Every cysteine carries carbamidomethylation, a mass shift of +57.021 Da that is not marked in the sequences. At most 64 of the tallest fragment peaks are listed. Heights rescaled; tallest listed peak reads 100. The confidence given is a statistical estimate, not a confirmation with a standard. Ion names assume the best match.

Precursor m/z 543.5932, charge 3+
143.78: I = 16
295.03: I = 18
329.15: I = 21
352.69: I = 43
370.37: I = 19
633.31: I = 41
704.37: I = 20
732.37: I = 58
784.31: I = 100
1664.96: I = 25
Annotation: y6 at 784.31 | b6 at 732.37 | b5 at 633.31 | a6 at 704.37
Call: AEREFVIDEDFMK
Reliability: 0.90
Modified residues: none; Error: +1.6 ppm; Intensity explained: 61%; Bond coverage: 3 of 12; Protein match: Probable 26S proteasome regulatory subunit 10B (rpt-4, O17071); Residues: 374-386; Species: Caenorhabditis elegans; Stretches of unproven order: A1-F5, D8-K13

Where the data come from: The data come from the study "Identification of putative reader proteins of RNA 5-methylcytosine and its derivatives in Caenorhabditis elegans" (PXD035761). Sample: Caenorhabditis elegans. Recorded for this sample: material: whole worm lysate, RNA bait pulldown; time: gravid adult; medium: NGM plates with E. coli HB101. Protein cleavage by trypsin. Data were collected on Q Exactive. Multiply charged fragments may be listed at their singly charged m/z, since the data were charge-deconvoluted.